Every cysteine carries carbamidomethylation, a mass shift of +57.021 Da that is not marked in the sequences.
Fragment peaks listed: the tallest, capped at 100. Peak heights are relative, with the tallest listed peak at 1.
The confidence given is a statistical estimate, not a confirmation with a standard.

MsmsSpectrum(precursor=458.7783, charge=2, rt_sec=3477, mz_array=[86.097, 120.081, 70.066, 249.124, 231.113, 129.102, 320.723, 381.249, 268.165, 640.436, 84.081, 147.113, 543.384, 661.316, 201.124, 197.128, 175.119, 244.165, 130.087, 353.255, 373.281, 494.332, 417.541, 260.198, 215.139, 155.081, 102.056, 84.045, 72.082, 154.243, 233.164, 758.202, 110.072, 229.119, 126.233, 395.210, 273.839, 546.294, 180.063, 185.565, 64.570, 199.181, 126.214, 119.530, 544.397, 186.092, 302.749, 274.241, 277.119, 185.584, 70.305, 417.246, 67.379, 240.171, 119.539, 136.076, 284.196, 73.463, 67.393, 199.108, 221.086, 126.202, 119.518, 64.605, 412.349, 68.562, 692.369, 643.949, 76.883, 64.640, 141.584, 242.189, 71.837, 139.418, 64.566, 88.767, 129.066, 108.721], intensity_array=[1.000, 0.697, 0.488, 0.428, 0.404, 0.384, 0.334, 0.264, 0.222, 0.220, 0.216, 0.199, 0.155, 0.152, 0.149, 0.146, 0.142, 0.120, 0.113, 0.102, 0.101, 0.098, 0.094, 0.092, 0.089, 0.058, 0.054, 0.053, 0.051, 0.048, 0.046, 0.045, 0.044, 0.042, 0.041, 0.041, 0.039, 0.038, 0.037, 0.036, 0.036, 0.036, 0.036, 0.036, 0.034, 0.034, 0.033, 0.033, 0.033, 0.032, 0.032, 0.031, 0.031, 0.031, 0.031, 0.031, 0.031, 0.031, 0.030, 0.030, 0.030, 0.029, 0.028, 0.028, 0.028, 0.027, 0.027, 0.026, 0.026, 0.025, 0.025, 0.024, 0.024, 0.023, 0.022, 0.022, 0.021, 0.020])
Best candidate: EFPGIIIK
Probability: 0.95
Modifications: none; Elemental formula: C45H73N9O11; Mass error: -1.0 ppm; Share of listed intensity explained: 64%; Bonds covered: 5 of 7; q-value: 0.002; Protein match: Large ribosomal subunit protein uL24m (mRpL24, Q9VMY1); Protein positions: 131-138; Stretches of unproven order: E1-F2, G4-I5
Fragment matches:
70.07 → imm(P)
84.05 → imm(E-H2O)
84.08 → imm(K-NH3)
86.10 → imm(L/I)
102.06 → a1+
120.08 → imm(F)
129.10 → y1-H2O+
130.09 → y1-NH3+
147.11 → y1+
155.08 → internal-PG
249.12 → a2+
260.20 → y2+
268.17 → internal-PGI
277.12 → b2+
284.20 → internal-GII
320.72 → y6++
373.28 → y3+
381.25 → internal-PGII
494.33 → internal-PGIII
543.38 → y5+
640.44 → y6+

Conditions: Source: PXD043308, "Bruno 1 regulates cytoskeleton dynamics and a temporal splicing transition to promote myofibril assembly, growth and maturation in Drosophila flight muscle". This one is from Drosophila melanogaster. Recorded for this sample: material: flight muscle. The proteins underwent trypsin digestion. Instrument: Q Exactive HF; fragmentation: HCD.